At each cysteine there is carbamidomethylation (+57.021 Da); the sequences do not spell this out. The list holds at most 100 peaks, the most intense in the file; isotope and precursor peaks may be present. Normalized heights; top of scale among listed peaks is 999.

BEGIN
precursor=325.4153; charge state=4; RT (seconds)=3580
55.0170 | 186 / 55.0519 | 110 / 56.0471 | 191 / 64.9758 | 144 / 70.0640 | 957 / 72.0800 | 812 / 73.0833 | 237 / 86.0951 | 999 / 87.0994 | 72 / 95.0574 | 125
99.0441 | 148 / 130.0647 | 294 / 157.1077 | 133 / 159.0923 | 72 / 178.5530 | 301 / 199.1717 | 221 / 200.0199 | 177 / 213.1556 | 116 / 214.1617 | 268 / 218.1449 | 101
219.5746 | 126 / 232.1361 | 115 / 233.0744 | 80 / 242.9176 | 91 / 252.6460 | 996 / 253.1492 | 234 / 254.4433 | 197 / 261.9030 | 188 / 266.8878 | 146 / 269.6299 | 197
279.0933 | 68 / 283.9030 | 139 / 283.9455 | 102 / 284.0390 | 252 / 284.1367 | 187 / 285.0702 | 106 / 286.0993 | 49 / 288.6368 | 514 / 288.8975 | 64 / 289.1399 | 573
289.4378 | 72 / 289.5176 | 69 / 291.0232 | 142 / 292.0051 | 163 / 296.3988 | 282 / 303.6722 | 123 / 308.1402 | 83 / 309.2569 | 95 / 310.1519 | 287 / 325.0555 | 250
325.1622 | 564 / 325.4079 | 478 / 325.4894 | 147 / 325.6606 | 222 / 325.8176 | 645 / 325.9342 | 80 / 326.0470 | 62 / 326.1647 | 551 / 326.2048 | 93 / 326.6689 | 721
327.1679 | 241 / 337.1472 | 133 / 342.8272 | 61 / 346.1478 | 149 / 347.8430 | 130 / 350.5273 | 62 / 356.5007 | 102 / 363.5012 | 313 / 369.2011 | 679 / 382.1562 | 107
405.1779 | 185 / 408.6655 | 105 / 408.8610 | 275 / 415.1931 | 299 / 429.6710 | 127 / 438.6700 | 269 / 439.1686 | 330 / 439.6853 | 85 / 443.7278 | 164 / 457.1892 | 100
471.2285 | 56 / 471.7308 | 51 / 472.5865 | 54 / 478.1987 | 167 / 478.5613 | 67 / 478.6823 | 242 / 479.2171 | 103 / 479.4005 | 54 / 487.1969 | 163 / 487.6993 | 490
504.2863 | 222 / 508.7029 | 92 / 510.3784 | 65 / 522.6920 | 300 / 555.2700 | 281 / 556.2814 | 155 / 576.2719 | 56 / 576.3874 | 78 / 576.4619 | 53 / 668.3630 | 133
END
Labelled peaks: 70.0640 [imm P] | 72.0800 [imm V] | 86.0951 [imm L/I] | 87.0994 [imm L/I iso1] | 157.1077 [y(1)-H2O] | 159.0923 [imm W] | 213.1556 [b(2)] | 232.1361 [y(2)] | 269.6299 [y(4)-NH3++] | 325.4079 [precursor++++] | 325.6606 [precursor++++ iso1] | 369.2011 [y(3)] | 429.6710 [y(7)-H2O++] | 438.6700 [y(7)++] | 478.1987 [y(8)-H2O++] | 478.6823 [y(8)-NH3++] | 487.1969 [y(8)++] | 555.2700 [y(4)] | 576.2719 [b(5)]
Peptide call: VILPDAPWHGR + a calcium ion in place of two protons (+37.947 Da) (site open)
Est. probability: 0.90
Competing matches: n/a
Precursor neutral mass: 1297.632 Da

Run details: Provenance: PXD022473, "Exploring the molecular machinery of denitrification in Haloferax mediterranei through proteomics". organism=Haloferax mediterranei ATCC 33500. Conditions of this sample: strain: R-4 (ATCC 33500); material: membrane fraction (detergent micelles); genotype: wild type; treatment: anaerobic with 50 mM nitrate (denitrifying); time: 6 days anaerobic incubation; medium: 20% salt water with 0.5% yeast extract; extract: Triton X-100 solubilised membrane proteins; method: reversed-phase peptide LC, positive ESI QTOF, Auto MS/MS. Enzyme: trypsin. MS2 fragmentation method: CID.